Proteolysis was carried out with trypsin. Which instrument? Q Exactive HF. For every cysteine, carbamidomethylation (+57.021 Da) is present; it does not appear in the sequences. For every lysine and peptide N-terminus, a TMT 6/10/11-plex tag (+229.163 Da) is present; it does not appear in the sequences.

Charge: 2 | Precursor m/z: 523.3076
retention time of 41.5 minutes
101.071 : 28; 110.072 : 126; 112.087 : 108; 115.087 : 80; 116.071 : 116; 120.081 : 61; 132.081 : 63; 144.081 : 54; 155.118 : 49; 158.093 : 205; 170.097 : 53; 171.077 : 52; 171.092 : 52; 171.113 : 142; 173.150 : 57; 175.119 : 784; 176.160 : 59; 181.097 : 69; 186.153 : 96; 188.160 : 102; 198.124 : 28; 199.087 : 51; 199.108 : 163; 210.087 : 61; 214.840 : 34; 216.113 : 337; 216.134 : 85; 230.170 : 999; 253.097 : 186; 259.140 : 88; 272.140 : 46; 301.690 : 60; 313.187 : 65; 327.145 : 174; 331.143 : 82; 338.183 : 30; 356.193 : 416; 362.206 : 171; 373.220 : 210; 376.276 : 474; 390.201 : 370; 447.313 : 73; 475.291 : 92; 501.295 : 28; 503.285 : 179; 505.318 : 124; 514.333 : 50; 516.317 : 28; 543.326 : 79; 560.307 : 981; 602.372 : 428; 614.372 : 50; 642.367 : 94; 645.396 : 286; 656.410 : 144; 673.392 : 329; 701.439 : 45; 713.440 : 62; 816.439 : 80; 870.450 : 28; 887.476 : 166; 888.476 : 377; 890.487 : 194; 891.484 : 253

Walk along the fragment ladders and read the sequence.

The neutral mass calculated from the precursor m/z 523.3076 and charge 2+ is 1044.601 Da.

y series (read from the C-terminus; start 19.018, water plus a proton):
y1 175.119: +156.101 = R
y3 373.220: +198.101 = a gap that may be P + T (this step gives no order)
y5 543.326: +170.106 = a gap that may be A + V, or G + L/I (this step gives no order)
y6 656.410: +113.084 = L/I
MH+ minus the last y ion: 389.20 = C(+57.02) with the terminal +229.16

Here is the b series, read from the N-terminus and starting from a proton (1.007):
b1 390.201: +389.194 = C(+57.02) with the terminal +229.16
b2 503.285: +113.084 = L/I
b3 560.307: +57.022 = G
b4 673.392: +113.085 = L/I
Remaining mass between the last b ion and MH+ - H2O: 354.21 = a stretch of undetermined residues

These steps get as far as CLGL(198.101 Da)R, leaving the gaps open. Leu and Ile weigh the same, so both are written L.

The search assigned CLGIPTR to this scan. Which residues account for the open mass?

- PT: calculated 198.100, observed 198.101
The peptide's calculated mass is 1044.595 Da.

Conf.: 0.99
Peak identities: {"Imm-R-NH3": 112.087, "y1-NH3": 158.093, "y1": 175.119, "cleaved tag": 230.170, "y2-NH3": 259.140, "y3-NH3": 356.193, "a1": 362.206, "y3": 373.220, "b1": 390.201, "a2": 475.291, "b2": 503.285, "y5": 543.326, "b3": 560.307, "a4": 645.396, "y6": 656.410, "b4": 673.392}